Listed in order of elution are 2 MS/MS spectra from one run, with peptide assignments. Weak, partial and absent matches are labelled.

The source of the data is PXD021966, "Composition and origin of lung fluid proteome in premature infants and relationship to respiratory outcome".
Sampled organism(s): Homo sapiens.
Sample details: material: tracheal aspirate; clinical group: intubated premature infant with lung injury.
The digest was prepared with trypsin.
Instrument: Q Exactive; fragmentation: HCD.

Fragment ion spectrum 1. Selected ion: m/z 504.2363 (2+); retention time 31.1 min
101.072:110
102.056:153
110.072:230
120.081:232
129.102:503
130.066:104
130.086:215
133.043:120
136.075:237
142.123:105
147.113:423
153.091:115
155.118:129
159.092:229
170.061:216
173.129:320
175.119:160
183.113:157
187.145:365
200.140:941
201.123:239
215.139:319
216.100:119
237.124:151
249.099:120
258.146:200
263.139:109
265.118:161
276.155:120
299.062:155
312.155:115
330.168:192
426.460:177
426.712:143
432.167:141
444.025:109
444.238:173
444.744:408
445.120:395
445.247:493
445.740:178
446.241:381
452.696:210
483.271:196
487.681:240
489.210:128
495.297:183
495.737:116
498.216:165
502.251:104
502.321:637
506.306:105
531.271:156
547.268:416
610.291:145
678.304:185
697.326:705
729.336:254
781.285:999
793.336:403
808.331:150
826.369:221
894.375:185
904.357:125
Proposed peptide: LTDMPQM(+15.99)R (0.70) or LTDM(+15.99)PQMR (0.10)
The peaks do not settle the modification site.
Marked peaks (best match):
101.072:110 (imm(Q))
102.056:153 (unassigned)
110.072:230 (unassigned)
120.081:232 (unassigned)
129.102:503 (unassigned)
130.066:104 (unassigned)
130.086:215 (unassigned)
133.043:120 (unassigned)
136.075:237 (unassigned)
142.123:105 (unassigned)
147.113:423 (unassigned)
153.091:115 (unassigned)
155.118:129 (unassigned)
159.092:229 (unassigned)
170.061:216 (unassigned)
173.129:320 (unassigned)
175.119:160 (y1)
183.113:157 (unassigned)
187.145:365 (a2)
200.140:941 (unassigned)
201.123:239 (unassigned)
215.139:319 (b2)
216.100:119 (unassigned)
237.124:151 (unassigned)
249.099:120 (unassigned)
258.146:200 (unassigned)
263.139:109 (unassigned)
265.118:161 (unassigned)
276.155:120 (unassigned)
299.062:155 (unassigned)
312.155:115 (b3-H2O)
330.168:192 (b3)
426.460:177 (unassigned)
426.712:143 (unassigned)
432.167:141 (unassigned)
444.025:109 (unassigned)
444.238:173 (unassigned)
444.744:408 (unassigned)
445.120:395 (unassigned)
445.247:493 (unassigned)
445.740:178 (unassigned)
446.241:381 (unassigned)
452.696:210 (unassigned)
483.271:196 (y4-CH4SO)
487.681:240 (unassigned)
489.210:128 (unassigned)
495.297:183 (unassigned)
495.737:116 (unassigned)
498.216:165 (unassigned)
502.251:104 (unassigned)
502.321:637 (unassigned)
506.306:105 (unassigned)
531.271:156 (unassigned)
547.268:416 (y4)
610.291:145 (unassigned)
678.304:185 (y5)
697.326:705 (unassigned)
729.336:254 (y6-CH4SO)
781.285:999 (unassigned)
793.336:403 (y6)
808.331:150 (unassigned)
826.369:221 (unassigned)
894.375:185 (y7)
904.357:125 (unassigned)

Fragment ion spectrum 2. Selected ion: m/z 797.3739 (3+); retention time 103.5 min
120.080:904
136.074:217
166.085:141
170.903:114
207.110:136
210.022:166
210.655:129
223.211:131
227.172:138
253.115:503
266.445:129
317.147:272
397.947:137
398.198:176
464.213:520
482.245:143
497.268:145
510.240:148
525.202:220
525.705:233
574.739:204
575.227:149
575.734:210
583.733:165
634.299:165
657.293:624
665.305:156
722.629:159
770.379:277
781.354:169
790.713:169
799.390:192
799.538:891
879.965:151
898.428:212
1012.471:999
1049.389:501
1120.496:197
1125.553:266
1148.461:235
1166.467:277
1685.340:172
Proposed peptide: MPC(+57.02)AEDYLSVVLNQLC(+57.02)VLHE (0.90)
Mods: carbamidomethylation on C3 and carbamidomethylation on C16
Error: -4.9 ppm
Protein: Albumin (ALB, P02768)
Order taken from the database: M1-V10, L18-E20
Marked peaks:
120.080:904 (unassigned)
136.074:217 (imm(Y))
166.085:141 (unassigned)
170.903:114 (unassigned)
207.110:136 (unassigned)
210.022:166 (unassigned)
210.655:129 (unassigned)
223.211:131 (unassigned)
227.172:138 (unassigned)
253.115:503 (unassigned)
266.445:129 (unassigned)
317.147:272 (unassigned)
397.947:137 (unassigned)
398.198:176 (y3)
464.213:520 (unassigned)
482.245:143 (unassigned)
497.268:145 (y4)
510.240:148 (int(C(+57.02)VLH))
525.202:220 (unassigned)
525.705:233 (unassigned)
574.739:204 (unassigned)
575.227:149 (unassigned)
575.734:210 (unassigned)
583.733:165 (unassigned)
634.299:165 (unassigned)
657.293:624 (y5)
665.305:156 (unassigned)
722.629:159 (unassigned)
770.379:277 (y6)
781.354:169 (unassigned)
790.713:169 (unassigned)
799.390:192 (unassigned)
799.538:891 (unassigned)
879.965:151 (unassigned)
898.428:212 (y7)
1012.471:999 (y8)
1049.389:501 (b9-H2O)
1120.496:197 (unassigned)
1125.553:266 (y9)
1148.461:235 (b10-H2O)
1166.467:277 (b10)
1685.340:172 (unassigned)